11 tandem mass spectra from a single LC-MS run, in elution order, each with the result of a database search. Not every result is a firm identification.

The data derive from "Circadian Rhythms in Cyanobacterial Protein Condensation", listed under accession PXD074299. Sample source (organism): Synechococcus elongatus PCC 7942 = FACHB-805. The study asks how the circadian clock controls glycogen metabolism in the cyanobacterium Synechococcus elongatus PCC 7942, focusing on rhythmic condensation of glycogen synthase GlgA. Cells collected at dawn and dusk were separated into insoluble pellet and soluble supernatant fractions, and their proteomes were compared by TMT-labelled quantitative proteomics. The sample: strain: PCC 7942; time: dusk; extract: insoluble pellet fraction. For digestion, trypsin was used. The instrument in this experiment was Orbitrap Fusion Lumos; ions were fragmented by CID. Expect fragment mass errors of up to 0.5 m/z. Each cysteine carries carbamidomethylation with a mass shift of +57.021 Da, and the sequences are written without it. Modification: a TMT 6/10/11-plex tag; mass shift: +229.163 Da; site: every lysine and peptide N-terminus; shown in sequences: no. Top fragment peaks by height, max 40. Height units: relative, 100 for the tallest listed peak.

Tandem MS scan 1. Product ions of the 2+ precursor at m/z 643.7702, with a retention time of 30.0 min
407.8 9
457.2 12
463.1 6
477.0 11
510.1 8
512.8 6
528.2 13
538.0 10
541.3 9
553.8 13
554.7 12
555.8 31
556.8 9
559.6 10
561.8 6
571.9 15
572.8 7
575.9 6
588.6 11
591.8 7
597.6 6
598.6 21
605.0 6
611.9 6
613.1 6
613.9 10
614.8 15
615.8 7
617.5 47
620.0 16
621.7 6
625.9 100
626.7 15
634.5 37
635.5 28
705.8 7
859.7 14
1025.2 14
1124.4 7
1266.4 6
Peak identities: no ion series assigned
Possible identities: unknown

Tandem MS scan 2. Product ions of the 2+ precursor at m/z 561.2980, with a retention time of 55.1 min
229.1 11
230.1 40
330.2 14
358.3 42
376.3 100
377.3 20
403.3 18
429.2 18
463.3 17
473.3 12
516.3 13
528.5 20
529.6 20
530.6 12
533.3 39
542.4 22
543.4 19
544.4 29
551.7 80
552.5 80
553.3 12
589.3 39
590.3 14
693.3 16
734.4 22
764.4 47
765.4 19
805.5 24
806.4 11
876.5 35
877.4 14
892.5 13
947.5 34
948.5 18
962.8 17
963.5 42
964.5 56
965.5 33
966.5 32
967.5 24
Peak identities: no ion series assigned
Possible identities: unidentified

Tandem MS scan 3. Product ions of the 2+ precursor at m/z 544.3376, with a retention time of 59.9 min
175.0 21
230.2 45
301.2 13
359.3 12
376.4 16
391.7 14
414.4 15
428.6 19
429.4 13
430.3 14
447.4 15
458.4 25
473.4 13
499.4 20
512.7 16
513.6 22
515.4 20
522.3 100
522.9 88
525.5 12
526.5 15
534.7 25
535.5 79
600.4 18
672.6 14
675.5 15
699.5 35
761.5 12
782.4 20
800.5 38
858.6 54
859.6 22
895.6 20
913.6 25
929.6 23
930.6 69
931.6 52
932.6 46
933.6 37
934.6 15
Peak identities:
535.5,prec-H2O²⁺
800.5,b6
699.5,b5
913.6,b7
175.0,y1
499.4,b3
895.6,b7-H2O
782.4,b6-H2O
600.4,b4
761.5,y7
Possible identities: {"PTATVTLR": "probable"}
Molecular formula: C45[13C]4H87N12[15N]O14 | Calculated mass: 1086.6600 Da | Backbone bonds with an ion: 6 of 7

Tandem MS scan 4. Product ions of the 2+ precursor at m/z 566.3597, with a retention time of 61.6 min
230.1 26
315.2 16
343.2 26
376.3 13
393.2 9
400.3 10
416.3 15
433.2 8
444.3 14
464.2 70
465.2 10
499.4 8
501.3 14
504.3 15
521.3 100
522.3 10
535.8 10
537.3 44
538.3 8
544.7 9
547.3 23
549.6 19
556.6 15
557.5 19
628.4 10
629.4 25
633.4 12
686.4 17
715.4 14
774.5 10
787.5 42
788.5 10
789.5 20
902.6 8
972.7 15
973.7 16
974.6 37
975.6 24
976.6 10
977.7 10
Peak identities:
343.2,b1
789.5,y6
557.5,prec-H2O²⁺
315.2,a1
504.3,y3
715.4,y5-NH3
376.3,y1
633.4,y4
400.3,b2
628.4,b4
499.4,b3
Possible identities: {"LGVEGAK": "likely"}

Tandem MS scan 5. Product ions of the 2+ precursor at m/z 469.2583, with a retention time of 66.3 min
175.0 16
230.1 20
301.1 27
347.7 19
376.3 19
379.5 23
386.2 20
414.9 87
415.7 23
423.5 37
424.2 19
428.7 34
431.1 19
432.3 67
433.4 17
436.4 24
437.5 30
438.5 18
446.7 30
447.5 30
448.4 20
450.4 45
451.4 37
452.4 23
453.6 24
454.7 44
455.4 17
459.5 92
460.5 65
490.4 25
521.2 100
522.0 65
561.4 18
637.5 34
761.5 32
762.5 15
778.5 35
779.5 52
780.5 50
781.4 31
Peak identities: no ion series assigned
Possible identities: no peptide assigned

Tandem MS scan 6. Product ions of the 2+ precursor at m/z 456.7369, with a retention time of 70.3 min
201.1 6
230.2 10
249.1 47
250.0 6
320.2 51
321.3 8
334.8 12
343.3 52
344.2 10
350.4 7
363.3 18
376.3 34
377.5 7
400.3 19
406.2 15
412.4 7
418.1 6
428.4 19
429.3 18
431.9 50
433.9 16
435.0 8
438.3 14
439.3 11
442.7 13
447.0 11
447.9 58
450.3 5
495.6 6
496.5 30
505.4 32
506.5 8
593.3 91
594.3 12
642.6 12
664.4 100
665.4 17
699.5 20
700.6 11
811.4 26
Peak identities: no ion series assigned
Possible identities: no confident match

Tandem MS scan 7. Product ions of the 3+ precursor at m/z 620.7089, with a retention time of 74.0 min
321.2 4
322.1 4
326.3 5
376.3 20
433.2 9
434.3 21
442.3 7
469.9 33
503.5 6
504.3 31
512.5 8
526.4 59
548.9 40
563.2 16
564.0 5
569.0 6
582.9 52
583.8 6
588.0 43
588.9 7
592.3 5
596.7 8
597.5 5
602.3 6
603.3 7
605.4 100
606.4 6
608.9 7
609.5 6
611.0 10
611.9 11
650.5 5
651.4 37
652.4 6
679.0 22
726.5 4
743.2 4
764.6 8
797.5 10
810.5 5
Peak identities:
504.3,y2
679.0,b11²⁺
376.3,y1
603.3,y3
743.2,b12²⁺
Possible identities: {"LGRFADGPITVQK": "unlikely"}

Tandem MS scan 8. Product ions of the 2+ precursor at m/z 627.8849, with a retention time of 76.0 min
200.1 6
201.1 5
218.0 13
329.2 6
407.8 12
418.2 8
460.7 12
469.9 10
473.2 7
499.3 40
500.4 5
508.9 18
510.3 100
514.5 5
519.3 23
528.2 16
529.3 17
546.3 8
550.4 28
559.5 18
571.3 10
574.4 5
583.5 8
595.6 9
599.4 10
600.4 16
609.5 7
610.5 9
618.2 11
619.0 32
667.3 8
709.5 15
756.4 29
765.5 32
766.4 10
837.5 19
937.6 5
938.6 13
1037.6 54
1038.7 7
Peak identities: no ion series assigned
Possible identities: no confident match

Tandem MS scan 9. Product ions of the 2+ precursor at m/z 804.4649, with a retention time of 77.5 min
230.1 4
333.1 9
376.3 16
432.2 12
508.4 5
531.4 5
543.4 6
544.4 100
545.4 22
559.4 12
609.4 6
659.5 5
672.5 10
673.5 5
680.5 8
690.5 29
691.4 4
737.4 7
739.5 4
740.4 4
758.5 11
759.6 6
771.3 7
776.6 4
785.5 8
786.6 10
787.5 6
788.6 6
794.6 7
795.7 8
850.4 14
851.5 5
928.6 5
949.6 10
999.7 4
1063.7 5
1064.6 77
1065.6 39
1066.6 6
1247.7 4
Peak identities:
432.2,y7²⁺
672.5,b4-NH3
543.4,y4
673.5,b4-NH3+i
Possible identities: {"TRTTGM[+15.9949]TAVIRR": "unlikely"}

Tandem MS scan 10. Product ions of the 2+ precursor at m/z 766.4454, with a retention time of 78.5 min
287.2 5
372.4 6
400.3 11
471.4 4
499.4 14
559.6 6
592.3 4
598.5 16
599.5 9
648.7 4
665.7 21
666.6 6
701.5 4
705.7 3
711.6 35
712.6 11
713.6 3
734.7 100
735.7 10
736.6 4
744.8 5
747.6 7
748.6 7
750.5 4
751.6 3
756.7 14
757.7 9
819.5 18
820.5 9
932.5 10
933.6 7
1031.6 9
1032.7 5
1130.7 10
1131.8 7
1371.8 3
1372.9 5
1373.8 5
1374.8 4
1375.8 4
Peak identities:
471.4,b2
Possible identities: {"LQQLGAAVLM[+15.9949]SR": "unlikely"}

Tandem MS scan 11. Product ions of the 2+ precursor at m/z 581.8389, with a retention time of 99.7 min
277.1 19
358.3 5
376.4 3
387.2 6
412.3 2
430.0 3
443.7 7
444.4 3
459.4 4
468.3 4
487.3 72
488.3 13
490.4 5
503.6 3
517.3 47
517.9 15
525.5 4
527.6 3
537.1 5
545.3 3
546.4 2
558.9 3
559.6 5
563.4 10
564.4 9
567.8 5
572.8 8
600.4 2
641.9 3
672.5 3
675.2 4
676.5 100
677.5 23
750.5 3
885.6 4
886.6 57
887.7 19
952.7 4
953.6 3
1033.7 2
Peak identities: no ion series assigned
Possible identities: unassigned